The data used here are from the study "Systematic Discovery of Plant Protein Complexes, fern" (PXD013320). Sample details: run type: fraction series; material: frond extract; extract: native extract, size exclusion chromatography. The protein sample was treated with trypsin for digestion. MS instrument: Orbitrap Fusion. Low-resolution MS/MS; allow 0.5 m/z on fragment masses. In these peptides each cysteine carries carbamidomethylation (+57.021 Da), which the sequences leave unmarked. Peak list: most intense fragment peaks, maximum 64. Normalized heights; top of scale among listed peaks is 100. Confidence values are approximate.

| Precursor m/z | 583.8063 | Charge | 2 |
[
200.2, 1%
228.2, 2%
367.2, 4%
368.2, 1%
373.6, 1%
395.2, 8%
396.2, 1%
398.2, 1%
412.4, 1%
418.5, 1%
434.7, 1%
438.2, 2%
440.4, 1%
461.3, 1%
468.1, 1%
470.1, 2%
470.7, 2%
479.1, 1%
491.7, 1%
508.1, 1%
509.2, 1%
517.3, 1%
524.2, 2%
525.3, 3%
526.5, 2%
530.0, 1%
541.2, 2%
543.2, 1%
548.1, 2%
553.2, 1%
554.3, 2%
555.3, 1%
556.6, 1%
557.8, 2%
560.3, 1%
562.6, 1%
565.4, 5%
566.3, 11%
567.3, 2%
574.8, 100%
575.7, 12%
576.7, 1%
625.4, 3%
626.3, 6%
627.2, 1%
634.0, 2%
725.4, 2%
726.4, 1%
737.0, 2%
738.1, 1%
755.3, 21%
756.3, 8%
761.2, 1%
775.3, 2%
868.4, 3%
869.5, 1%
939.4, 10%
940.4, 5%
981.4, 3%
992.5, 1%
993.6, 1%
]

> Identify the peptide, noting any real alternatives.
  QVAIETGSFSK (confidence 0.99)

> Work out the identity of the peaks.
m/z 395.2: b4-NH3
m/z 396.2: b4-NH3 isotope
m/z 470.7: y9++
m/z 524.2: b5-NH3
m/z 525.3: y5
m/z 574.8: precursor-H2O++
m/z 625.4: b6-NH3
m/z 626.3: y6
m/z 627.2: y6 isotope
m/z 755.3: y7
m/z 756.3: y7 isotope
m/z 868.4: y8
m/z 869.5: y8 isotope
m/z 939.4: y9
m/z 940.4: y9 isotope

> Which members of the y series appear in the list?
y5, y6, y7, y8 and y9.

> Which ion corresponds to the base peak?
That's precursor-H2O++ at m/z 574.8, in other words the whole peptide after loss of water.